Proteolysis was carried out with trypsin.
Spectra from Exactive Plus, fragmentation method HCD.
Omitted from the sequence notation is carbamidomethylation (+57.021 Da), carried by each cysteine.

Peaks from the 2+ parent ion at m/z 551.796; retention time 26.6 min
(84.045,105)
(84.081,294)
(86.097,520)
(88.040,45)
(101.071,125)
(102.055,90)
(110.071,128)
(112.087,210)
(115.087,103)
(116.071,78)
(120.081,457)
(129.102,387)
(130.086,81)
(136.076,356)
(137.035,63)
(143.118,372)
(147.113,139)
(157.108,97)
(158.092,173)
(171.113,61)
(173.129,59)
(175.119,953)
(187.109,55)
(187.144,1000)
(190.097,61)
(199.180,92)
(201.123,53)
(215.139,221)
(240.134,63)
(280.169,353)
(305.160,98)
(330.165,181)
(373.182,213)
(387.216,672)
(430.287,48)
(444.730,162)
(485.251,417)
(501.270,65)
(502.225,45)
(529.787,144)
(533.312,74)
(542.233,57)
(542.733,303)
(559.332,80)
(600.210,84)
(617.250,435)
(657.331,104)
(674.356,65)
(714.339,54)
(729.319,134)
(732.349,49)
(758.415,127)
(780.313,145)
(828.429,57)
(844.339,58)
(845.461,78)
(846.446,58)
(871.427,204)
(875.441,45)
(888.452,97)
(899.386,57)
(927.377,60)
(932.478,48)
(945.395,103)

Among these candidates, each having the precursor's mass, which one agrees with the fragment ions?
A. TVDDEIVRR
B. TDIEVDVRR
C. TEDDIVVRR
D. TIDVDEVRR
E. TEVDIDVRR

Pick D, TIDVDEVRR. Count of matched b and y ions: 4 for A, 5 for B, 3 for C, 11 for D and 5 for E.

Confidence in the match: 99%
Labelled peaks: 175.119 [y1+] | 430.287 [y3+] | 559.332 [y4+] | 280.169 [y4++] | 674.356 [y5+] | 387.216 [y6++] | 888.452 [y7+] | 444.730 [y7++] | 501.270 [y8++] | 215.139 [b2+] | 330.165 [b3+] | 157.108 [y1-H2O+] | 158.092 [y1-NH3+] | 657.331 [y5-NH3+] | 871.427 [y7-NH3+] | 187.144 [a2+] | 84.045 [Imm-E-H2O] | 86.097 [Imm-L/I] | 88.040 [Imm-D] | 102.055 [Imm-E] | 112.087 [Imm-R-NH3]
Looks chimeric with: RTDEDYFR, 2+, precursor 551.25. Ions: 373.182 [b3+] | 485.251 [y3+] | 502.225 [b4+] | 617.250 [b5+] | 729.319 [y5+] | 780.313 [b6+] | 927.377 [b7+] | 945.395 [y7+]